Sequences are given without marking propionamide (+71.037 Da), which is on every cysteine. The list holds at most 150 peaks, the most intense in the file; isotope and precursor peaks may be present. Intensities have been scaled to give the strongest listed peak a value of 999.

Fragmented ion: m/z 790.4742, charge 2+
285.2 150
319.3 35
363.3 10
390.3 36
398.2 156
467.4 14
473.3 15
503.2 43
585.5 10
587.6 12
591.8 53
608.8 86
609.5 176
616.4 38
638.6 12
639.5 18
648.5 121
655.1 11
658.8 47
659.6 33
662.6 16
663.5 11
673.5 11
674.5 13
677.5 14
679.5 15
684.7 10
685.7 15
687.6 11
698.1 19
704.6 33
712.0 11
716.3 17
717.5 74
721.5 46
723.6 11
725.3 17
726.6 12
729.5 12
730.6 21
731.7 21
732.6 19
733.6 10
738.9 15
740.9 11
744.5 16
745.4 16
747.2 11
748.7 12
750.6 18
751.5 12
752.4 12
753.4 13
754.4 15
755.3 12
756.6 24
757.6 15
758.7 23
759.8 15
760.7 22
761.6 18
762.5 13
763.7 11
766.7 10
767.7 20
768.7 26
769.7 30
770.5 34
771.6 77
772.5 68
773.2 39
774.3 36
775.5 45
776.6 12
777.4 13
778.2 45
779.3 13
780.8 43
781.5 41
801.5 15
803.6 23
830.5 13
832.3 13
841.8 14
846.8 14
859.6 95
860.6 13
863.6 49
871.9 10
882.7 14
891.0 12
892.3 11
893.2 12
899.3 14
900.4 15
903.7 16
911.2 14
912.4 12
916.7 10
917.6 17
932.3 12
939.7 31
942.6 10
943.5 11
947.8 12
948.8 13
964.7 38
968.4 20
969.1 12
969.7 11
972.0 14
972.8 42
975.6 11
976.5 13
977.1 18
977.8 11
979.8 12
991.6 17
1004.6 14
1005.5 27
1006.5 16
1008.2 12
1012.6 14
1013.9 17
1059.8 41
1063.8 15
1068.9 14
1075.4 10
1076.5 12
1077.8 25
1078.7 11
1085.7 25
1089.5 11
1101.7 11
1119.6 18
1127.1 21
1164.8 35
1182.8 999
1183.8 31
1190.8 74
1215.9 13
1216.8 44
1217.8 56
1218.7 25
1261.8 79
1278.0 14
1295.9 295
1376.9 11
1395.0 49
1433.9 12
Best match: NAVLPIIAATLLAN[+0.9840]GK
Conf.: 95%
Formula: C72H126N18O21; Calculated mass: 1578.9345 Da; Intensity explained: 54%; Bond coverage: 11 of 15; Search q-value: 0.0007; Measured neutral mass: 1578.934 Da
Peak identities: 285.2 is b3, 319.3 is y3, 390.3 is y4, 398.2 is b4, 616.4 is y6, 648.5 is y13^2, 704.6 is b7-NH3, 717.5 is y7, 721.5 is b7, 770.5 is y8-H2O, 771.6 is y8-NH3, 775.5 is b8-NH3, 776.6 is b8-NH3 M+1, 859.6 is y9, 860.6 is y9 M+1, 863.6 is b9, 964.7 is b10, 972.8 is y10, 1059.8 is b11-H2O, 1077.8 is b11, 1078.7 is b11 M+1, 1085.7 is y11, 1164.8 is y12-H2O, 1182.8 is y12, 1183.8 is y12 M+1, 1190.8 is b12, 1261.8 is b13, 1295.9 is y13, 1395.0 is y14

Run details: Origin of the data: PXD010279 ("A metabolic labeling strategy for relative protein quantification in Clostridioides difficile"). Material from Clostridioides difficile 630 was analysed. Sample conditions: strain: 630Δerm; material: cells; extract: cytosolic protein fraction; medium: brain heart infusion (BHI) complex medium; time: late exponential phase; internal standard: 15N-labelled cells grown on 15N-CDCM. Enzyme: trypsin. Fragment spectra were generated by CID and measured on LTQ Orbitrap Velos. Fragment tolerance: 0.5 m/z.